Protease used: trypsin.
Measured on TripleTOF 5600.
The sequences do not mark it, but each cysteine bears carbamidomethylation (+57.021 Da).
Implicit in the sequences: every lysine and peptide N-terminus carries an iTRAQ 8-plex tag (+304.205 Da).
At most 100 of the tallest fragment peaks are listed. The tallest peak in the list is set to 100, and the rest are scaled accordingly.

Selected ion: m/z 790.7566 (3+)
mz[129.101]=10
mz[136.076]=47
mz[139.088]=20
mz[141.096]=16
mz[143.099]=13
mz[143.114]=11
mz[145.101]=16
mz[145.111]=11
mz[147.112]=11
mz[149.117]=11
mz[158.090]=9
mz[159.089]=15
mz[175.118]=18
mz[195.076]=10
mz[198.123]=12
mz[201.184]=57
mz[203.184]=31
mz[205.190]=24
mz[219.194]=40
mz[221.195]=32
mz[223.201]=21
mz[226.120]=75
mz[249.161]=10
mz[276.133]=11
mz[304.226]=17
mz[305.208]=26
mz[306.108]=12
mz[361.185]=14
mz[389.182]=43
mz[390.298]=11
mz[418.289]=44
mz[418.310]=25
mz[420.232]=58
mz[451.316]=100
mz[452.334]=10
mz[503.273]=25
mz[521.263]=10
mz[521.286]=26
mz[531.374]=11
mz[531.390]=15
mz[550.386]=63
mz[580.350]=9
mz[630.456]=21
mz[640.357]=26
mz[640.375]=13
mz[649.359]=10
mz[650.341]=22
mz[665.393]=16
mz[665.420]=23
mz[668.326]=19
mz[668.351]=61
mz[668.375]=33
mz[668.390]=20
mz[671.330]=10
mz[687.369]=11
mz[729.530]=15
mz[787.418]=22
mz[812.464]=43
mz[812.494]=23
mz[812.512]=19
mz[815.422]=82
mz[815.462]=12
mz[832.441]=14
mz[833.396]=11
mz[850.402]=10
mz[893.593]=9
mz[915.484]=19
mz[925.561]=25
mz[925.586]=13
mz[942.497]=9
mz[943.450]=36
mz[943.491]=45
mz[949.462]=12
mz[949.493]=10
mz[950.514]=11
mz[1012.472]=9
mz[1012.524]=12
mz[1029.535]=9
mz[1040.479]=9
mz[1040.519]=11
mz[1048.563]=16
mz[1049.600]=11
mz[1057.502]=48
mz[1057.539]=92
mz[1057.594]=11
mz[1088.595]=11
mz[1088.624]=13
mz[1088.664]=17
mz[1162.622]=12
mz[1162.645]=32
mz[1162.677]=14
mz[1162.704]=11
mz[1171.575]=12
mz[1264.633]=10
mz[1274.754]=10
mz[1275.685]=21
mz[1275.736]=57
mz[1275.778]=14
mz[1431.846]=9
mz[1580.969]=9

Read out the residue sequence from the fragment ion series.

The 3+ precursor at m/z 790.7566 corresponds to a neutral mass of 2369.248 Da.

y ladder, read from the C-terminal end, beginning with water plus a proton (19.018):
y1 451.316: +432.298 = K(+304.21)
y2 550.386: +99.070 = V
y3 665.420: +115.034 = D
y4 812.494: +147.074 = F
y5 925.561: +113.067 = L/I
y6 1088.624: +163.063 = Y
Spacing between the final y ion and MH+: 1281.63 = a stretch of undetermined residues

b series, N-terminal residue first, counted from a proton (1.007):
b1 420.232: +419.225 = D with the terminal +304.21
b2 521.286: +101.054 = T
b3 668.351: +147.065 = F
b4 815.422: +147.071 = F
b5 943.491: +128.069 = Q
b6 1057.539: +114.048 = N

Given the precursor mass, the b ion at 1057.539 and the y ion at 1088.624 break bonds that are 225.10 apart: tentatively P + Q, order unknown

That gives DTFFQN[225.10 Da]YLFDVK; these steps do not settle the rest. Each L may be isoleucine.

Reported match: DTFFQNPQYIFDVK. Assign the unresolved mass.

225.10 = PQ (calculated 225.111)
Whole peptide: calculated 2369.252 Da, measured 2369.248.

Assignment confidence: firm, 99%
Peak assignments: 136.076 immonium Y, 389.182 int PQY, 420.232 b1, 451.316 y1, 503.273 b2-H2O, 521.286 b2, 550.386 y2, 640.357 a3, 650.341 b3-H2O, 665.420 y3, 668.351 b3, 812.494 y4, 815.422 b4, 915.484 a5, 925.561 y5, 943.491 b5, 1029.535 a6, 1040.519 b6-NH3, 1057.539 b6, 1088.624 y6, 1264.633 b8-H2O